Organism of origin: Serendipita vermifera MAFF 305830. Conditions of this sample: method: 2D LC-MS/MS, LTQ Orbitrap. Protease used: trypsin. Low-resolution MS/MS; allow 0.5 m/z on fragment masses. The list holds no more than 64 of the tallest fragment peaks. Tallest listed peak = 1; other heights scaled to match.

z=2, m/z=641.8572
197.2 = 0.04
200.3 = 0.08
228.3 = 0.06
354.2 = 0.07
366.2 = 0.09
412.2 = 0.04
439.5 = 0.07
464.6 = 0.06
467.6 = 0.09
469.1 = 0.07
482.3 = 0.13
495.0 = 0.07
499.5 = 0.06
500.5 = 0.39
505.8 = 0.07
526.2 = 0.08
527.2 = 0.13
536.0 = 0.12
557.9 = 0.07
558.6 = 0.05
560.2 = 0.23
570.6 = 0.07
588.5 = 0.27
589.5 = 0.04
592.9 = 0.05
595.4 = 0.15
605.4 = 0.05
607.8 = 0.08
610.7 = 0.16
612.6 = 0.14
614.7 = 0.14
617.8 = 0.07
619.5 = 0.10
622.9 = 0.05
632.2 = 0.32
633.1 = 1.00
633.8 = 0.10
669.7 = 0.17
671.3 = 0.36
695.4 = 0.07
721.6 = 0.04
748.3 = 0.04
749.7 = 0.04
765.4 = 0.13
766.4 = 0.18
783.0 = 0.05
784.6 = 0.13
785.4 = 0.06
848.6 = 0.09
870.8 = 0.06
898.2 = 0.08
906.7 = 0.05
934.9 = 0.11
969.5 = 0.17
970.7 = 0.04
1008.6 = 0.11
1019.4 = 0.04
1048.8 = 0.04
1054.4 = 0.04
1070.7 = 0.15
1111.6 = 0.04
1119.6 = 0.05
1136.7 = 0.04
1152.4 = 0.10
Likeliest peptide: VITANIGNPQQK
Assignment confidence: 99%
Alternatives: none found
Modifications: none
Chemical formula: C55H95N17O18
Monoisotopic mass: 1281.7041 Da
Share of listed intensity explained: 50%
Organism: Serendipita vermifera
Observed mass: 1281.700 Da
Stretches of unproven order: V1-I2, A4-N5, P9-Q10
Fragment annotation: 482.3 -> b5-17 or y4-18, 499.5 -> b5, 500.5 -> y4, 527.2 -> y10-18^2, 536.0 -> y10^2, 595.4 -> b6-17, 612.6 -> b6, 614.7 -> y5, 633.1 -> precursor-18^2, 669.7 -> b7, 671.3 -> y6, 766.4 -> b8-17 or y7-18, 784.6 -> y7, 785.4 -> y7 iso1, 969.5 -> y9, 1008.6 -> b10, 1070.7 -> y10, 1119.6 -> b11-17, 1136.7 -> b11